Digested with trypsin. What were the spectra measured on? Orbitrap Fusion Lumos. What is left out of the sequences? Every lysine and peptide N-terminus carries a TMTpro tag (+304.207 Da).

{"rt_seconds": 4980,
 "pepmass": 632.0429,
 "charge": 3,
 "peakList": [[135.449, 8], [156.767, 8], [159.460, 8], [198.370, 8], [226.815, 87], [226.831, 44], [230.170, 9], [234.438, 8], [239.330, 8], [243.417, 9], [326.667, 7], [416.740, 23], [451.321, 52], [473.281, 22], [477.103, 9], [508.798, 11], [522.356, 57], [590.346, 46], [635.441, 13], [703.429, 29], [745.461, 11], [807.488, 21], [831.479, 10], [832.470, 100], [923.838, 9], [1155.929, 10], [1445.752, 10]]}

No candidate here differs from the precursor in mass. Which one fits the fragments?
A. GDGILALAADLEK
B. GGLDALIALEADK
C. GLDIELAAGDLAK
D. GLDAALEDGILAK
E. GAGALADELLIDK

Best fit: C
Ion matches (b and y): 2 for A, 2 for B, 7 for C, 4 for D and 2 for E.

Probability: 0.99
Labelled peaks: 451.32: y1 | 522.36: y2 | 635.44: y3 | 807.49: y5 | 590.35: b3 | 703.43: b4 | 832.47: b5